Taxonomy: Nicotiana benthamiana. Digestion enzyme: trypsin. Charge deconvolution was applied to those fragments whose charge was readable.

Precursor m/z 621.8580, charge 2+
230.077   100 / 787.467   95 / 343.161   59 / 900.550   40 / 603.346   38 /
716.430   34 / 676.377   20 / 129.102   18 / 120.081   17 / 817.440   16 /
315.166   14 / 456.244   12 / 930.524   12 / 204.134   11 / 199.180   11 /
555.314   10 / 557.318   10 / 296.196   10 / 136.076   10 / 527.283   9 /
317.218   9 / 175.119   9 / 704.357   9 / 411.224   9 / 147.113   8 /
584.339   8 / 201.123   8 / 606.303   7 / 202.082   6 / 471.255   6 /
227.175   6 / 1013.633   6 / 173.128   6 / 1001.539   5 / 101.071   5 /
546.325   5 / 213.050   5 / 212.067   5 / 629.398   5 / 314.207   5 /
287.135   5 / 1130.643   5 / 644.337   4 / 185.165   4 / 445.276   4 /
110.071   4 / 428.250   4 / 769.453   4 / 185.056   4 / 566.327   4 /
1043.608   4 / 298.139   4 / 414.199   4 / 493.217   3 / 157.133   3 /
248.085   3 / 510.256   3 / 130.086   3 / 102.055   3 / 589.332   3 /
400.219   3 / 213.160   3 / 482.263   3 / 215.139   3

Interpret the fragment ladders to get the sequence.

The precursor appears at m/z 621.8580 with charge 2+; its neutral mass is 1241.701 Da.

Beginning at water plus a proton (19.018), read the y ions from the C-terminus:
y1 147.113: +128.095 = K
y2 204.134: +57.021 = G
y3 317.218: +113.084 = L/I
y4 445.276: +128.058 = Q
y5 546.325: +101.049 = T
y6 603.346: +57.021 = G
y7 716.430: +113.084 = L/I
y8 787.467: +71.037 = A
y9 900.550: +113.083 = L/I
y10 1013.633: +113.083 = L/I
From: last y ion; to: whole peptide (MH+); difference: 229.08 = possibly D + N (order not shown)

b ions, from the N-terminus, starting at a proton (1.007):
b2 230.077: +229.070 = possibly D + N (order not shown)
b3 343.161: +113.084 = L/I
b4 456.244: +113.083 = L/I
b5 527.283: +71.039 = A

Together the steps give {229.070}LLALGTQLGK, with each open stretch written as its mass. Leu and Ile weigh the same, so both are written L.

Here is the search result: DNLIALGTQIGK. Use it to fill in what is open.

229.070: DN, 229.070 by calculation
The peptide's calculated mass is 1241.698 Da.

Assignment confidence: confident
Assignments:
mz,ion
147.113,y1
204.134,y2
317.218,y3
445.276,y4
546.325,y5
603.346,y6
716.430,y7
787.467,y8
900.550,y9
1013.633,y10
230.077,b2
343.161,b3
456.244,b4
527.283,b5
129.102,y1-H2O
130.086,y1-NH3
428.250,y4-NH3
769.453,y8-H2O
212.067,b2-H2O
213.050,b2-NH3
510.256,b5-NH3
202.082,a2
315.166,a3
199.180,int LI-CO
227.175,int LI
287.135,int GTQ
400.219,int LGTQ
101.071,Imm-Q